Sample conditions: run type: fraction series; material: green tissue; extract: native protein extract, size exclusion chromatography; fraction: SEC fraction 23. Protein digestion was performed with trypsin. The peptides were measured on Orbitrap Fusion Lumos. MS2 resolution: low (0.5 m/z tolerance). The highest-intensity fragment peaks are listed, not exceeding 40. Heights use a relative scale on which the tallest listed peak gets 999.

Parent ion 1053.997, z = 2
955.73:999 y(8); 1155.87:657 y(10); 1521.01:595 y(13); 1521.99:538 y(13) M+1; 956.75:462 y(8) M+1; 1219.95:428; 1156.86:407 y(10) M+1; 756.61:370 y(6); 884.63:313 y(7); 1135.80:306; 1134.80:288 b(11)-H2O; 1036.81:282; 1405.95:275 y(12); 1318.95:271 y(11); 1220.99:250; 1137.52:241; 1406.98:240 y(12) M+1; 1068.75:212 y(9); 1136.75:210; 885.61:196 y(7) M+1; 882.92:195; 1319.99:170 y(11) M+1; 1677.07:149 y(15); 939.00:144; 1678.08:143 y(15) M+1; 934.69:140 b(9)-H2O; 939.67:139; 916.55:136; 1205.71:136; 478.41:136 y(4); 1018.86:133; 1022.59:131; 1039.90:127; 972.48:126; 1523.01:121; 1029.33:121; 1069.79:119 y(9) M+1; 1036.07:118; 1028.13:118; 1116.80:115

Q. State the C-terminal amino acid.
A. Lysine, i.e. K.

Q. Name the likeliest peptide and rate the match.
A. ETISGVDSYSIAQYDSPFK
ID confidence: firm, 99%

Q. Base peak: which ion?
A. m/z 955.73 is labelled y(8), which refers to the last 8 residues (AQYDSPFK), charge 1+.

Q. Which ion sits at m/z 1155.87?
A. The peak at m/z 1155.87 comes from y(10), that is, the last 10 residues (SIAQYDSPFK), charge 1+.